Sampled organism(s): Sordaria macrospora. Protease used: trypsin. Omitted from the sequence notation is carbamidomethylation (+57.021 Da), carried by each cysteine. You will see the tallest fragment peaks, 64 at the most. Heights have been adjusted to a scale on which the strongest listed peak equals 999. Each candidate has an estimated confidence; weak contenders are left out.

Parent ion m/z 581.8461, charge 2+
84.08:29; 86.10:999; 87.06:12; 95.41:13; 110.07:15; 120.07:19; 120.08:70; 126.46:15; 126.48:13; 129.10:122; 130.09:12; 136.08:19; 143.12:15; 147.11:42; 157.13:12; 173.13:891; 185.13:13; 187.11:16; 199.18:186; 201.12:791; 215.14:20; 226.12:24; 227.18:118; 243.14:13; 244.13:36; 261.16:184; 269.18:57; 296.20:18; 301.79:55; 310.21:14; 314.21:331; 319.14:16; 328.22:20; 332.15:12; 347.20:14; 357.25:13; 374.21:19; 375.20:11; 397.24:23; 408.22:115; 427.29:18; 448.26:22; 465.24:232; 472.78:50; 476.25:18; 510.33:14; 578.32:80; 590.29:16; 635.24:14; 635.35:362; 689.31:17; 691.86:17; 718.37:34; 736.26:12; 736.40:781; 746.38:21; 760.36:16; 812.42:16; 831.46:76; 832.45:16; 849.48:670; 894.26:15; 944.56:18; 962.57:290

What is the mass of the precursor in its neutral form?
Subtract 1.00728 from the m/z and multiply the result by 2: 1161.678 Da.

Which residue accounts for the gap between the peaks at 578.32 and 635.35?
gap=57.03; residue=glycine (G); residue mass=57.02

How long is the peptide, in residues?
It contains 11 residues.

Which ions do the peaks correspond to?
imm. K-NH3 (84.08), imm. L/I (86.10), imm. N (87.06), imm. F (120.08), y1-H2O (129.10), y1-NH3 (130.09), y1 (147.11), a2 (173.13), internal LI-CO (199.18), b2 (201.12), internal LT (215.14), internal LI (227.18), y2-H2O (243.14), y2-NH3 (244.13), y2 (261.16), b3-H2O (296.20), internal ILT-H2O (310.21), b3 (314.21), internal GFN (319.14), internal ILT (328.22), internal GLGF (375.20), y3 (408.22), b4 (427.29), y4 (465.24), y9-H2O++ (472.78), b5-H2O (510.33), y5 (578.32), y6 (635.35), y7 (736.40), y8-NH3 (832.45), y8 (849.48), y9-H2O (944.56), y9 (962.57)

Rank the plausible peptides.
SLILTGLGFNK
Match confidence: 99%

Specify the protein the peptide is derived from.
ABC transporter domain-containing protein (SMACR_05099, A0A8S8ZWU8), residues 206 to 216.

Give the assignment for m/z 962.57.
The m/z 962.57 peak is y9, meaning the last 9 residues (ILTGLGFNK), charge 1+.

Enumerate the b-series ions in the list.
b2, b3 and b4.

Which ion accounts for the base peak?
The annotation at m/z 86.10 is imm. L/I, which stands for the immonium ion of leucine or isoleucine.